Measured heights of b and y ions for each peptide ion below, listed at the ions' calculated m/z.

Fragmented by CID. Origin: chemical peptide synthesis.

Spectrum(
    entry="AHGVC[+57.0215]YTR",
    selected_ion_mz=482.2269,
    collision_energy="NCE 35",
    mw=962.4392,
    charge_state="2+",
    x=np.array([209.103,266.125,276.167,365.193,439.230,446.708,525.224,599.261,688.287,698.329,755.350,789.335]),
    abundance=np.array([38,5,2,7,5,31,3,20,4,4,100,2]),
    annotation=["b2","b3","y2","b4","y3","y7++","b5","y4","b6","y5","y6","b7"]
)

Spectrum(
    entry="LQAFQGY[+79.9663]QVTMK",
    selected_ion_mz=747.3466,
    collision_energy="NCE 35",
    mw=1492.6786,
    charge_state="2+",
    x=np.array([242.150,278.153,313.187,379.201,425.182,453.693,460.255,478.269,517.722,588.314,591.257,606.328,626.775,645.336,690.805,849.358,888.365,906.379,1016.424,1034.438,1115.492,1181.506,1216.540,1252.543,1347.580]),
    abundance=np.array([22,7,32,20,2,1,19,8,8,21,11,15,24,5,13,11,5,100,19,9,15,58,7,92,9]),
    annotation=["b2","y2","b3","y3","y6++","y7++","b4","y4","y8++","b5","y9++","y5","y10++","b6","y11++","y6","b7","y7","b8","y8","b9","y9","b10","y10","b11"]
)

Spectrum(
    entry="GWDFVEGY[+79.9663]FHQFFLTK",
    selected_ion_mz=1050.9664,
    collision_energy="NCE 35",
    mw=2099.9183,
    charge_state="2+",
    x=np.array([359.135,361.245,506.203,508.313,605.272,655.381,659.750,684.313,734.314,748.834,783.440,791.336,797.314,798.368,870.848,871.903,920.499,927.390,929.416,977.914,1022.456,1034.366,1067.567,1181.434,1310.597,1318.493,1367.618,1446.551,1496.661,1593.620,1595.729,1740.688,1742.798,1853.772,1857.825,1954.820]),
    abundance=np.array([10,7,5,14,15,20,2,4,17,10,22,6,5,19,2,67,51,6,47,6,19,34,37,9,16,25,100,21,24,18,20,14,7,16,23,1]),
    annotation=["b3","y3","b4","y4","b5","y5","b10++","y10++","b6","y11++","y6","b7","b12++","y12++","b13++","y13++","y7","b14++","y14++","b15++","y15++","b8","y8","b9","y9","b10","y10","b11","y11","b12","y12","b13","y13","b14","y14","b15"]
)

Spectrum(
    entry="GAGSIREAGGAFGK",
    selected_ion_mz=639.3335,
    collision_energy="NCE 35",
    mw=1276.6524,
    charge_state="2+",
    x=np.array([186.087,204.134,273.119,304.164,351.203,368.685,386.203,400.206,422.240,428.717,446.735,464.236,479.261,503.277,536.283,537.770,542.305,546.793,566.281,575.304,607.320,610.823,671.347,736.362,742.384,799.406,856.427,892.464,927.464,1005.548,1074.533,1092.580,1131.554,1149.601]),
    abundance=np.array([7,32,4,2,39,2,4,1,11,2,7,5,13,6,41,9,22,21,13,11,70,18,20,16,26,17,21,16,99,2,100,2,56,26]),
    annotation=["b3","y2","b4","y7++","y3","y8++","b5","b9++","y4","b10++","y9++","b11++","y5","y10++","y6","b12++","b6","y11++","b13++","y12++","y7","y13++","b7","y8","b8","b9","b10","y9","b11","y10","b12","y11","b13","y12"]
)

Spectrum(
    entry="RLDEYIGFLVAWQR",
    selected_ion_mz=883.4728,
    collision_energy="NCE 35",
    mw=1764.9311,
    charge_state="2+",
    x=np.array([270.192,385.219,489.257,497.753,514.262,545.314,554.295,560.294,603.830,626.846,639.348,659.362,677.325,691.367,732.388,748.880,772.446,790.409,796.417,847.431,919.515,976.536,994.499,1089.620,1107.583,1206.652,1252.684,1277.689,1381.726,1463.768,1496.753,1591.827,1609.837]),
    abundance=np.array([1,25,4,4,9,2,2,5,4,1,20,2,2,8,2,100,4,6,2,8,2,11,7,6,11,11,16,12,38,5,5,7,5]),
    annotation=["b2","b3","y3","b8++","b4","y9++","b9++","y4","b10++","y10++","b11++","y5","b5","y11++","b12++","y12++","y6","b6","b13++","b7","y7","y8","b8","y9","b9","b10","y10","b11","y11","b12","y12","b13","y13"]
)

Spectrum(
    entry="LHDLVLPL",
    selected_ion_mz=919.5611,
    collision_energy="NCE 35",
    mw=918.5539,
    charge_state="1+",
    x=np.array([366.177,441.307,479.261,554.391,578.330,691.414,788.466]),
    abundance=np.array([3,2,4,1,23,100,2]),
    annotation=["b3","y4","b4","y5","b5","b6","b7"]
)

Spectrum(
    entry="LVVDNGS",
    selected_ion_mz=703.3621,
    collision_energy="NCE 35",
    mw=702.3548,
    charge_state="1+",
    x=np.array([213.160,277.114,312.228,392.141,427.255,491.210,541.298,590.278,598.320]),
    abundance=np.array([2,5,15,30,36,100,56,3,39]),
    annotation=["b2","y3","b3","y4","b4","y5","b5","y6","b6"]
)